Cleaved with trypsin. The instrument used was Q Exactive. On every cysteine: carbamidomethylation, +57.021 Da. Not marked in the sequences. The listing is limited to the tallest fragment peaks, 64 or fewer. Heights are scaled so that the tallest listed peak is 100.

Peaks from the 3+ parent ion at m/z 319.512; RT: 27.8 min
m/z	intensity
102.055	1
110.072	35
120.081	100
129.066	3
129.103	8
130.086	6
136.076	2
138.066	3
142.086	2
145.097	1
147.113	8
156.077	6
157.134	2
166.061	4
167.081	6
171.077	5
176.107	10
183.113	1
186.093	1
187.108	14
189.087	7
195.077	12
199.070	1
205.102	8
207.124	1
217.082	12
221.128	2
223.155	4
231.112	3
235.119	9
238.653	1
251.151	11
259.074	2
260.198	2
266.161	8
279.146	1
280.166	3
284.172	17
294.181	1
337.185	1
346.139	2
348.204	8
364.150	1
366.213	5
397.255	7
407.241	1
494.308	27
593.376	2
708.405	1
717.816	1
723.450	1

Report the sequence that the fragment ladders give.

The neutral mass of the precursor (m/z 319.512, 3+) is 955.514 Da.

Reading the y ions from the C-terminus, with water plus a proton (19.018) as the start:
y1 147.113: +128.095 = K
y2 284.172: +137.059 = H
y3 397.255: +113.083 = L/I
y4 494.308: +97.053 = P
y5 593.376: +99.068 = V
y6 708.405: +115.029 = D
Interval from the last y ion to the full peptide (MH+): 248.12 = a gap (could be F + T, in either order)

Partial sequence: [248.12]DVPLHK. Any L could be I.

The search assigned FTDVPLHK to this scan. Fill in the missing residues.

248.12: FT, 248.116 by calculation
Its calculated mass is 955.513 Da, and the precursor gives 955.514.

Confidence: secure
Peaks accounted for:
110.07  Imm-H
120.08  Imm-F
129.10  y1-H2O
130.09  y1-NH3
147.11  y1
189.09  int. TD-CO
199.07  int. TD-H2O
217.08  int. TD
221.13  a2
223.16  int. LH-CO
231.11  b2-H2O
251.15  int. LH
266.16  y2-H2O
284.17  y2
346.14  b3-H2O
348.20  int. PLH
364.15  b3
397.26  y3
494.31  y4
593.38  y5
708.41  y6